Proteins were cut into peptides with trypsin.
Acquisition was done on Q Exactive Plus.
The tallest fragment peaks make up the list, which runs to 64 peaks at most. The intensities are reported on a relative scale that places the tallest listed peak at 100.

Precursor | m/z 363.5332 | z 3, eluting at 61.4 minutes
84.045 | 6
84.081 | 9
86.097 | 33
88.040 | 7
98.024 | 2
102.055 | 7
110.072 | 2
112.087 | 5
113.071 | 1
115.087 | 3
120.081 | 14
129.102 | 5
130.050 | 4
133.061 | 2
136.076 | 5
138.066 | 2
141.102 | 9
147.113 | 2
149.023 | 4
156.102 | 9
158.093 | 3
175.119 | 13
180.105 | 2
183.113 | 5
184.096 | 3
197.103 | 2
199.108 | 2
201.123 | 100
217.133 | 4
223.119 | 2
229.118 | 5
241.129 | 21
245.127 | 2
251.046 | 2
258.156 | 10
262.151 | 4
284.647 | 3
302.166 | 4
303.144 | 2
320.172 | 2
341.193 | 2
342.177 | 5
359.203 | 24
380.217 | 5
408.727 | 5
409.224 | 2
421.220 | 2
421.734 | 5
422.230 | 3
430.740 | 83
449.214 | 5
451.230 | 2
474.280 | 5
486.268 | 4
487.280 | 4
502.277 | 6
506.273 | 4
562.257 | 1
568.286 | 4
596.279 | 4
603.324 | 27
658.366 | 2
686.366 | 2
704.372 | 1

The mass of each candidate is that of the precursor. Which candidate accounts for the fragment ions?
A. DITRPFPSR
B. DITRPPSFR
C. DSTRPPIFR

The peptide is DITRPFPSR (A). Matches among the b and y ions: 12 for A, 10 for B and 2 for C.

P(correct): 99%
Peaks accounted for:
- 201.123: a2
- 430.740: y7^2
- 86.097: imm L/I
- 603.324: y5
- 359.203: y3
- 120.081: imm F
- 175.119: y1
- 258.156: TR internal
- 88.040: a1
- 502.277: TRPF internal
- 229.118: b2
- 342.177: y3-NH3
- 421.734: y7-H2O^2
- 380.217: y6^2
- 112.087: imm R-NH3
- 487.280: y8^2
- 262.151: y2
- 506.273: y4
- 486.268: b4
- 302.166: y5^2
- 158.093: y1-NH3
- 422.230: y7-NH3^2
- 180.105: y3^2
- 245.127: y2-NH3
- 341.193: y3-H2O